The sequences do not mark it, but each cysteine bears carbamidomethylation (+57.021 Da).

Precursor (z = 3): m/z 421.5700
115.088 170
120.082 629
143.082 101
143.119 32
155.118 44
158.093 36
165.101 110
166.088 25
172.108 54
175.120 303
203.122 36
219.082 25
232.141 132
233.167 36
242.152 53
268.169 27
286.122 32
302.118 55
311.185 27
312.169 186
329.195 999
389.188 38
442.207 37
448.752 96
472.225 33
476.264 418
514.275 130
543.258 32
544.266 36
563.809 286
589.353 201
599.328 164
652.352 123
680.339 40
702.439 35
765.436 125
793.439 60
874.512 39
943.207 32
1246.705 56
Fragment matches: 175.120 [y1], 232.141 [y2], 329.195 [y3], 165.101 [y3(2+)], 476.264 [y4], 589.353 [y5], 702.439 [y6], 874.512 [y8], 143.082 [b2], 242.152 [b3], 389.188 [b4], 158.093 [y1-NH3], 311.185 [y3-H2O], 312.169 [y3-NH3], 543.258 [b6-H2O], 115.088 [a2], 219.082 [int(M(+15.99)A)], 120.082 [immonium F]
Candidate sequences:
#1 AAVM(+15.99)ATLLFPGR: 90%
Chemical formula: C57H95N15O15S; Precursor mass error: +2.3 ppm; Protein match: Methylthioribulose-1-phosphate dehydratase (APIP, Q96GX9); Neutral mass: 1261.688 Da; Order taken from the database: A5-T6

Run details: Species sampled: Homo sapiens. The proteins had been digested by trypsin. Precursor fragmentation: HCD.